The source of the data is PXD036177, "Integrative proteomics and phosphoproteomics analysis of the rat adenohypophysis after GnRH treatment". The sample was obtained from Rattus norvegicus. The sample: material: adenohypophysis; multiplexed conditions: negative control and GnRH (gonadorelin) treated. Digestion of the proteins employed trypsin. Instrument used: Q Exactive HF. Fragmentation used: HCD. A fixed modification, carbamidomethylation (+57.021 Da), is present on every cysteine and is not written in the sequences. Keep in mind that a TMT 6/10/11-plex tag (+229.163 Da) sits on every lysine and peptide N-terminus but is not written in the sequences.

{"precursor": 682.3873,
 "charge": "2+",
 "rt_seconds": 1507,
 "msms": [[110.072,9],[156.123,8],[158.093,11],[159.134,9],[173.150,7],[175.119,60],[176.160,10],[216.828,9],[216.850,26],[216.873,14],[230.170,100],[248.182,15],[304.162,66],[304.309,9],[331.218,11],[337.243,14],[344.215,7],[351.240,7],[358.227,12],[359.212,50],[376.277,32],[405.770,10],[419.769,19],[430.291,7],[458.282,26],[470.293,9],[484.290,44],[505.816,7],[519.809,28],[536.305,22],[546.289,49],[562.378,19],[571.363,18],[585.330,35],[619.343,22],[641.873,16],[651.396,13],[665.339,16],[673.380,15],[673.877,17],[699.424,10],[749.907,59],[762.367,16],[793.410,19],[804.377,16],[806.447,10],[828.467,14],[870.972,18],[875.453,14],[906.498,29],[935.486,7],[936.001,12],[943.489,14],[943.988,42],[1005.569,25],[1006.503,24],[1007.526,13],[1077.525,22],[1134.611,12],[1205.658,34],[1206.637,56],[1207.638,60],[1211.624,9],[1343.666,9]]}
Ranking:
1) EVLQECK, almost certain
Modifications: only the fixed ones; Chemical formula: C53[13C]8H104N12[15N]2O18S; Theoretical neutral mass: 1362.7583 Da; Intensity explained: 29%; Bonds covered: 6 of 6; Protein: Protein Dr1 (Dr1, Q5XI68); Location: 89-95; Taxon: Rattus norvegicus
Peak annotations: 376.277 y1 +K | 536.305 y2 +C | 665.339 y3 +E | 793.410 y4 +Q | 906.498 y5 +L | 1005.569 y6 +V | 359.212 b1 +E | 458.282 b2 +V | 571.363 b3 +L | 699.424 b4 +Q | 828.467 b5 +E | 331.218 a1 | 430.291 a2 | 673.380 precursor-H2O^2 | 673.877 precursor-NH3^2 | 230.170 whole tag
Probably co-isolated: NKHEAMITDLEER [z=3] - 175.119 y1 | 304.162 y2 | 546.289 y4 | 762.367 y6 | 875.453 y7 | 1077.525 y9